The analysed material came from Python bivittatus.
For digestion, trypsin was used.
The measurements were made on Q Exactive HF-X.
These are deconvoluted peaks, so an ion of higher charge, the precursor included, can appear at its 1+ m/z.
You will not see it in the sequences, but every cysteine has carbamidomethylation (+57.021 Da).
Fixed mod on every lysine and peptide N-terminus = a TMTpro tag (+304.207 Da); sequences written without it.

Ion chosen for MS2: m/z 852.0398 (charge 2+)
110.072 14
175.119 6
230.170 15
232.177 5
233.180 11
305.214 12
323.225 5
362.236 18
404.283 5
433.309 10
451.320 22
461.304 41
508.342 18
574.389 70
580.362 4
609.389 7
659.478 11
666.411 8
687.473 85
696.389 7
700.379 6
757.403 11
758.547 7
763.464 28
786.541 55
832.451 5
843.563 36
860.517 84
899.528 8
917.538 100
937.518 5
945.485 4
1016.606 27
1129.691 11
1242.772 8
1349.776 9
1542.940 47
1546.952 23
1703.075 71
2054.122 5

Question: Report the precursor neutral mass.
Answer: 1702.065 Da, found by subtracting 1.00728 from the m/z and multiplying the difference by 2.

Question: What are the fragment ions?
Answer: 305.21: intact tag, 362.24: b1, 433.31: a2, 451.32: y1, 461.30: b2, 508.34: y2, 574.39: b3, 609.39: y3, 659.48: a4, 666.41: y4, 687.47: b4, 758.55: a5, 763.46: y5, 786.54: b5, 843.56: b6, 860.52: y6, 899.53: y7-H2O, 917.54: y7, 1016.61: y8, 1129.69: y9, 1242.77: y10, 1703.08: p

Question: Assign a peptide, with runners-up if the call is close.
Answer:
#1 GVLLVGPPGTGK 99%

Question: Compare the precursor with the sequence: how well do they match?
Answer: The calculated m/z is 852.0392, so the error is +0.7 ppm.